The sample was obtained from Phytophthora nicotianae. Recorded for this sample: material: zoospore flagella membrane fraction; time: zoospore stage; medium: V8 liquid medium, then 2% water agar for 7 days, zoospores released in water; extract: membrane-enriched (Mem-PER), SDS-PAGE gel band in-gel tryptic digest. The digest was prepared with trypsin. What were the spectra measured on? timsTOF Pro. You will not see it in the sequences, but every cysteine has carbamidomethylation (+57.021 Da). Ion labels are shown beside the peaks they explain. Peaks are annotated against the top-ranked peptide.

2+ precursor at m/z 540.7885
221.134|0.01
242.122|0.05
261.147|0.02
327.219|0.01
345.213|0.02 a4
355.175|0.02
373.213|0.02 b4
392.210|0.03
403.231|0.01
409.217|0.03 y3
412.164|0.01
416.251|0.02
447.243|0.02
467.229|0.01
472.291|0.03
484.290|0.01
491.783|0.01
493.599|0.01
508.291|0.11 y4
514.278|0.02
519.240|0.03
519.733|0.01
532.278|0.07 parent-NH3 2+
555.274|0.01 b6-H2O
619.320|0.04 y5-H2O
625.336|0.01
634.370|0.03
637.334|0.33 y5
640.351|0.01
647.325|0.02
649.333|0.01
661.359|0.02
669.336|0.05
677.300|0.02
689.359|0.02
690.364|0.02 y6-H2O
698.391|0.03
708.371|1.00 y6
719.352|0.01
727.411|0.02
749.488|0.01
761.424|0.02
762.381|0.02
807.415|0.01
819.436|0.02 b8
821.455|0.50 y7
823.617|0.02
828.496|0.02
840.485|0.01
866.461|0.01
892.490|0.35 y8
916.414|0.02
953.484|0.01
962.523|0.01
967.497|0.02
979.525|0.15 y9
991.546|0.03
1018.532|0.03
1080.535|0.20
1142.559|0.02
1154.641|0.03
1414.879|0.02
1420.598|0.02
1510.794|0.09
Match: TSAIAEVFSR, probability 0.99
Theoretical neutral mass: 1079.5611 Da | Error: +1.2 ppm | Bond coverage: 8 of 9 | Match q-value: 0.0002 | Termini: one end was not made by the enzyme